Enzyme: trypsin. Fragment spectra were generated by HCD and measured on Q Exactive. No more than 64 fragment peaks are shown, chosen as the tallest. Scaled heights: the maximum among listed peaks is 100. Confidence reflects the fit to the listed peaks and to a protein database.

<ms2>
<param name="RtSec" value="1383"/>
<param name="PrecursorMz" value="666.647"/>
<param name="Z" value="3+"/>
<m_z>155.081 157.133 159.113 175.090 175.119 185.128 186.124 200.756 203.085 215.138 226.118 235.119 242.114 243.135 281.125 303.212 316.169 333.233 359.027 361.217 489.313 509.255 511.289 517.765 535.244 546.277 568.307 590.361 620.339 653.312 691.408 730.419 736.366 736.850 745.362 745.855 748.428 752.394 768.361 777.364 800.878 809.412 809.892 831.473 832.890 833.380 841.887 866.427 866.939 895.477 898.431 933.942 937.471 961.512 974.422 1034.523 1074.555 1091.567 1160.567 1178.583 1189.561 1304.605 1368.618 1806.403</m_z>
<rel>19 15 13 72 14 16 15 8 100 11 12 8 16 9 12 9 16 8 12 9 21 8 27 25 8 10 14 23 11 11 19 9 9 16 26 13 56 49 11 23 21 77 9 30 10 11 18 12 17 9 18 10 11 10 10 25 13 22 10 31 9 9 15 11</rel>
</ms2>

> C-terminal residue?
Lysine, written K.

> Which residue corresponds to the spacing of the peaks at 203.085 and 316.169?
Measured gap 113.084 versus residue mass 113.084: a match to leucine or isoleucine (L/I).

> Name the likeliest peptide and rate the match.
MALEGKDDNEM(ox)GTTSVRK (confidence 99%)

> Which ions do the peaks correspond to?
int(AL-CO): 157.133
a2: 175.090
int(AL): 185.128
int(GK): 186.124
b2: 203.085
int(LE-CO): 215.138
int(LE): 243.135
y2: 303.212
b3: 316.169
y4: 489.313
y5: 590.361
y6: 691.408
y7-H2O: 730.419
b7: 745.362
y7: 748.428
y14-H2O^2+: 768.361
y14^2+: 777.364
y15-CH4SO^2+: 809.892
y8-CH4SO: 831.473
y15-H2O^2+: 832.890
y15-NH3^2+: 833.380
y15^2+: 841.887
y16-CH4SO^2+: 866.427
y8: 895.477
y16^2+: 898.431
y17^2+: 933.942
b9: 974.422
y10-CH4SO: 1074.555
y12-CH4SO: 1304.605
y12: 1368.618

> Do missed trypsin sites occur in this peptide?
2 altogether: after K6 and R17.

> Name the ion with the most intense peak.
The peak at m/z 203.085 comes from b2, that is, the first 2 residues (MA), charge 1+.